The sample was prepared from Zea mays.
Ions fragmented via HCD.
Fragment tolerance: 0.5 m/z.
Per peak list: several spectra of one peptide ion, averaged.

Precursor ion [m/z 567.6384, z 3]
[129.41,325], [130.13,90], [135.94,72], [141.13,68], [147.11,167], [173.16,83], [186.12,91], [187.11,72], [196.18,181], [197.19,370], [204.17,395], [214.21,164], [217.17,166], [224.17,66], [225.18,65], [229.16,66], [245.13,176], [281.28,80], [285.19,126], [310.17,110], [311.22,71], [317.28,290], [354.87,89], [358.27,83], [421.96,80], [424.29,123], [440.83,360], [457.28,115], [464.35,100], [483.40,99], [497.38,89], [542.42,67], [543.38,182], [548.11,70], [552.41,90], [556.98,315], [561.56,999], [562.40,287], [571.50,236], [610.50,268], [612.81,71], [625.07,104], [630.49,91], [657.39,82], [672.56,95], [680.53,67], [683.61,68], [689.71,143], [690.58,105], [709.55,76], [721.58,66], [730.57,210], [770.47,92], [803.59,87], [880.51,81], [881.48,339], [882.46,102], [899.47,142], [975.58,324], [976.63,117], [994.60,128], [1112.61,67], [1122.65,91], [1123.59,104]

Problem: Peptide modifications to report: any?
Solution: No, none to report.

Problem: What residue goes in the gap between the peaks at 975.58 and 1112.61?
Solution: Between the peaks lies a gap of 137.03, matching histidine (H), for which the residue mass is 137.06.

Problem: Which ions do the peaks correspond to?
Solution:
- 147.11: y1 +K
- 204.17: y2 +G
- 317.28: y3 +L
- 464.35: y4 +F
- 281.28: y5(2+) +P
- 803.59: y7 +IE
- 975.58: y9 +GD
- 1112.61: y10 +H
- 556.98: y10(2+)
- 630.49: y11(2+) +F
- 730.57: y13(2+) +SL
- 130.13: y1-NH3
- 186.12: y2-H2O
- 543.38: y5-H2O
- 721.58: y13-H2O(2+)
- 224.17: b2-H2O
- 424.29: b4-H2O
- 709.55: b6-NH3
- 880.51: b8-H2O
- 440.83: b8-H2O(2+)
- 994.60: b9-NH3
- 497.38: b9-H2O(2+)
- 1122.65: b10-H2O
- 1123.59: b10-NH3
- 610.50: b11-H2O(2+)
- 214.21: a2
- 976.63: y9 13C

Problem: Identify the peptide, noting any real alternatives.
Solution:
1) QLSLFHGDIEPFLGK | almost certain

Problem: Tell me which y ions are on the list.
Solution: y1, y2, y3, y4, y5, y7, y9, y10, y11 and y13.

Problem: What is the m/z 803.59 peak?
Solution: You are looking at y7 at m/z 803.59, which corresponds to the last 7 residues (IEPFLGK), charge 1+.